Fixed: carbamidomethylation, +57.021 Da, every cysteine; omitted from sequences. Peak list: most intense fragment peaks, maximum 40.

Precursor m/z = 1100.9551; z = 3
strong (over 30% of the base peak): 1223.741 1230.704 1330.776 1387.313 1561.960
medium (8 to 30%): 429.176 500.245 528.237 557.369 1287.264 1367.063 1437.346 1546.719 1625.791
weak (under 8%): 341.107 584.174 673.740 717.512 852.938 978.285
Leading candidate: NQDAVISIADEALQSALPLKPGAQVTLPVTLK
Confidence: good, 90%
Modified residues: none
Formula: C147H250N38O47
Theoretical neutral mass: 3299.8341 Da
Precursor neutral mass: 3299.843 Da
Stretches of unproven order: N1-A4, A9-L17, P18-K20, P21-L27, P28-K32
Explained peaks: 557.369 is y5; 1223.741 is y12; 1561.960 is y15; 1230.704 is y24++; 1287.264 is y25++; 1330.776 is y26++; 1387.313 is y27++; 429.176 is b4; 528.237 is b5; 341.107 is b3-NH3; 500.245 is a5

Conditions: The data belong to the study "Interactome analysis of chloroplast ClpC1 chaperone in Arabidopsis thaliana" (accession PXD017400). Sample origin: Arabidopsis thaliana. Sample details: material: rosette leaf, StrepTactin affinity eluate. Enzymatic digestion was performed using trypsin. The instrument used was Q Exactive.